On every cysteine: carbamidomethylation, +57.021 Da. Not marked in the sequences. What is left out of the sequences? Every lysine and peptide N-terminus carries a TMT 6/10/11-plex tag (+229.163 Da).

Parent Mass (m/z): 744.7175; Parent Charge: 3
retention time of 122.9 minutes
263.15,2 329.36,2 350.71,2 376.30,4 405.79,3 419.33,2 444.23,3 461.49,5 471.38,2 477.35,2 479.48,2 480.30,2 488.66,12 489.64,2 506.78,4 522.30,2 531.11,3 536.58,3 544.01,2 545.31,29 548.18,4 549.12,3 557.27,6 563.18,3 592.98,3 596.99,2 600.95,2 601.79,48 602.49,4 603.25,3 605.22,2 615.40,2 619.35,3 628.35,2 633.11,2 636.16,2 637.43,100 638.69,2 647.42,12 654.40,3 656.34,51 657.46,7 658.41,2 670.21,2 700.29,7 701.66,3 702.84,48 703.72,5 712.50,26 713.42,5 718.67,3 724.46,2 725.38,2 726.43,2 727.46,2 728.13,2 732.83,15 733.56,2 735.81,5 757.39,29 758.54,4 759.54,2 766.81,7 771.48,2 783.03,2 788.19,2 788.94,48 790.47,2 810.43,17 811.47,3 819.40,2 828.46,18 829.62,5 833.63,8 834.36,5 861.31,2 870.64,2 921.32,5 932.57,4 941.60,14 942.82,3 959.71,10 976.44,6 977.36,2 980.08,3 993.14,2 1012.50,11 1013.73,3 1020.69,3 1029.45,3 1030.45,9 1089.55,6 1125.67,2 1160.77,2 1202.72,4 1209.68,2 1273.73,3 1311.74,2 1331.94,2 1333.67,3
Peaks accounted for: 444.23 (y_4) | 656.34 (y_6) | 757.39 (y_7) | 828.46 (y_8) | 480.30 (y_9++) | 1030.45 (y_10) | 976.44 (b_6) | 488.66 (b_6++) | 1089.55 (b_7) | 545.31 (b_7++) | 1202.72 (b_8) | 601.79 (b_8++) | 1273.73 (b_9) | 637.43 (b_9++) | 702.84 (b_10++) | 788.94 (b_12++) | 980.08 (b_16++) | 810.43 (y_8-H2O) | 1012.50 (y_10-H2O) | 657.46 (y_6 M+1) | 758.54 (y_7 M+1) | 829.62 (y_8 M+1) | 977.36 (b_6 M+1)
Peptide call: SQCQQDLLAMATPDGLVR (prob. 99%)
Calculated monoisotopic mass: 2231.1241 Da
Precursor error: +2.9 ppm
Share of listed intensity explained: 62%
Taxon: Paratrimastix pyriformis
Neutral mass: 2231.131 Da
Stretches of unproven order: S1-D6, P13-D14, G15-L16, V17-R18

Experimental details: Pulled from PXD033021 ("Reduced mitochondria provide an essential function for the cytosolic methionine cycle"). The material is from Paratrimastix pyriformis. Proteins were cut into peptides with trypsin. Mass spectrometer Orbitrap Fusion, fragmentation CID. Fragment m/z values are accurate only to about 0.5.